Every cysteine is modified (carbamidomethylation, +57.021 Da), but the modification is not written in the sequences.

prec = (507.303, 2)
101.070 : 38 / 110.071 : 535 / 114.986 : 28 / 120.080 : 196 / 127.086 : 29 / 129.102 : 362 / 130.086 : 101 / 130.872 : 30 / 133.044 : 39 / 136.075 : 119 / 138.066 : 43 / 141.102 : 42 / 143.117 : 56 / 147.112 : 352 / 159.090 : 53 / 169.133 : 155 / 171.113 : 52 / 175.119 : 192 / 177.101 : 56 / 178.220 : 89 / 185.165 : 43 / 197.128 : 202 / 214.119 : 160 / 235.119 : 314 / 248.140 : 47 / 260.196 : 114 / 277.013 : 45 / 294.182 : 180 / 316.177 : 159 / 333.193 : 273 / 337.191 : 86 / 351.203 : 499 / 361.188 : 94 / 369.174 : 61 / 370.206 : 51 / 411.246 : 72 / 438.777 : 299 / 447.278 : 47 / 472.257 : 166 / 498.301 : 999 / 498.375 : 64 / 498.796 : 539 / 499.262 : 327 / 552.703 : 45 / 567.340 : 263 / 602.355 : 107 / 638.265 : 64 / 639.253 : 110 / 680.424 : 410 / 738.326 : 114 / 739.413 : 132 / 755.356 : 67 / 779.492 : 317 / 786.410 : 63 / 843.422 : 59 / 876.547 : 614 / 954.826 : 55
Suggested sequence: HPVIGVHVR (99%)
Modifications: none
Calculated monoisotopic mass: 1012.5930 Da
Intensity explained: 53%
Protein: Alpha-(1,6)-fucosyltransferase (FUT8, Q9BYC5)
Protein positions: 357-365
Neutral mass: 1012.591 Da
Order not shown by the fragments: G5-V6, H7-V8
Ion assignments: 110.071: imm H, 143.117: int. IG-CO, 169.133: int. PV-CO, 171.113: int. IG, 175.119: y1+, 197.128: int. PV, 235.119: b2+, 316.177: b3-H2O+, 411.246: y3+, 438.777: y8++, 447.278: b4+, 498.301: parent-H2O++, 498.796: parent-NH3++, 567.340: y5+, 680.424: y6+, 779.492: y7+, 876.547: y8+

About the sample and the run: The sample was sourced from Homo sapiens. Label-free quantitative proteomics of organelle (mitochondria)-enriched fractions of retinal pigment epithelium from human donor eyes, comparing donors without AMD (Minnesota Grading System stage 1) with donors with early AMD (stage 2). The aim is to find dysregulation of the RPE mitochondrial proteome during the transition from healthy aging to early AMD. Conditions of this sample: material: retinal pigment epithelium, organelle-enriched fraction; clinical group: early AMD (Minnesota Grading System stage 2). The proteins had been digested by trypsin. Acquisition instrument: Orbitrap Fusion Lumos.